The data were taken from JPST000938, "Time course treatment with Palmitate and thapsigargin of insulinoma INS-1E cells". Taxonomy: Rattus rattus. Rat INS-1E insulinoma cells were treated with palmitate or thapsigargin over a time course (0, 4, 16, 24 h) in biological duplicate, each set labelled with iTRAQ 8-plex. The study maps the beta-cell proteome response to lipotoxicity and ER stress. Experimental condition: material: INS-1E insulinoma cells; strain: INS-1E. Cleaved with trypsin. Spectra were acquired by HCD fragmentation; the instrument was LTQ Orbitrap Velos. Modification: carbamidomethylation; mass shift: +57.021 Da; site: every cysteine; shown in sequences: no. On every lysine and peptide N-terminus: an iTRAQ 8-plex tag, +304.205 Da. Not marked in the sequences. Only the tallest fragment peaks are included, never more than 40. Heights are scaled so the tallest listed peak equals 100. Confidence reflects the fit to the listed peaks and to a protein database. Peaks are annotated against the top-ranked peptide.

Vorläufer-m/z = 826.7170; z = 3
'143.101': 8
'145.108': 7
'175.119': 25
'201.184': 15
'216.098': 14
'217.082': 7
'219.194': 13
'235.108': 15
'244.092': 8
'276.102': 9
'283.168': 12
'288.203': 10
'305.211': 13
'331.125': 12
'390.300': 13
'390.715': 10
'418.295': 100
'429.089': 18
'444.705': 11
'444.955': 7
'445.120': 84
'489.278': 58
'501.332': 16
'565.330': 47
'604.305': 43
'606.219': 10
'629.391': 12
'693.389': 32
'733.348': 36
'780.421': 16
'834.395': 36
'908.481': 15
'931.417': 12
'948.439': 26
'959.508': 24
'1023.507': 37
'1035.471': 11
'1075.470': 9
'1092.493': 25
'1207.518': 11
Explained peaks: 175.119 y1 | 216.098 int(QS) | 217.082 int(TD) | 244.092 int(QD) | 276.102 int(M(ox)Q) | 288.203 y2 | 305.211 whole tag | 331.125 int(SQD) | 390.300 a1 | 418.295 b1 | 489.278 y4 | 501.332 b2-CH4SO | 565.330 b2 | 604.305 y5 | 629.391 b3-CH4SO | 693.389 b3 | 733.348 y6 | 780.421 b4 | 834.395 y7 | 908.481 b5 | 931.417 y8-NH3 | 948.439 y8 | 959.508 b6-CH4SO | 1023.507 b6 | 1035.471 y9 | 1075.470 y10-NH3 | 1092.493 y10 | 1207.518 y11
Peptide: IM(ox)QSQDFTDGSNTEDSNLR (99%)
PTMs: oxidation on M2
Molecular formula: C93[13C]7H160N29[15N]O41S
Calculated monoisotopic mass: 2477.1283 Da
Precursor error: +0.3 ppm
Intensity explained: 76%
Bonds covered: 16 of 18
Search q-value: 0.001
Neutral mass: 2477.129 Da
Stretches of unproven order: F7-T8, S16-N17